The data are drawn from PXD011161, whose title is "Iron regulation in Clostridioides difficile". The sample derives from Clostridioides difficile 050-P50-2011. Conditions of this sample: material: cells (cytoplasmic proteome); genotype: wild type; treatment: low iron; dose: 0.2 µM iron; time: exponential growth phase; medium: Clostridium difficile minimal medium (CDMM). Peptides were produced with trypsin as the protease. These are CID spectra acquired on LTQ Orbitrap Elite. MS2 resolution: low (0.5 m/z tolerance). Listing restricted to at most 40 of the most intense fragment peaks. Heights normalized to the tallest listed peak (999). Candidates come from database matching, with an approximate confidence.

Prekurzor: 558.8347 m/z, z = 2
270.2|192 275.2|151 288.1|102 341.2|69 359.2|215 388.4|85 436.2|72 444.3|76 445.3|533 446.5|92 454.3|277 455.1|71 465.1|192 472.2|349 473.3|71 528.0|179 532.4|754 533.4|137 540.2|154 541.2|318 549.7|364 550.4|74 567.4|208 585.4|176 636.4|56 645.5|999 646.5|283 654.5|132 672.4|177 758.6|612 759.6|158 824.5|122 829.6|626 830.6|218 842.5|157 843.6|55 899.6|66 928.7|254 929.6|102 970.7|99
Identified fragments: 275.2 (y3 +GAK), 388.4 (y4 +L), 445.3 (y5 +G), 532.4 (y6 +S), 645.5 (y7 +L), 758.6 (y8 +I), 829.6 (y9 +A), 928.7 (y10 +V), 465.1 (y10++), 288.1 (b3 +TSV), 359.2 (b4 +A), 472.2 (b5 +I), 585.4 (b6 +L), 672.4 (b7 +S), 842.5 (b9 +GL), 899.6 (b10 +G), 970.7 (b11 +A), 270.2 (b3-H2O), 341.2 (b4-H2O), 454.3 (b5-H2O), 567.4 (b6-H2O), 654.5 (b7-H2O), 824.5 (b9-H2O), 444.3 (a5), 549.7 (prec-H2O++), 446.5 (y5 13C), 455.1 (b5-H2O 13C), 473.3 (b5 13C), 533.4 (y6 13C), 646.5 (y7 13C), 759.6 (y8 13C), 830.6 (y9 13C), 843.6 (b9 13C), 929.6 (y10 13C)
Best match: TSVAILSGLGAK
Estimated probability: 0.99
Chemical formula: C49H89N13O16
Share of listed intensity explained: 91%
Bonds covered: 10 of 11
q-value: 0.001
Precursor neutral mass: 1115.655 Da
Order taken from the database: T1-S2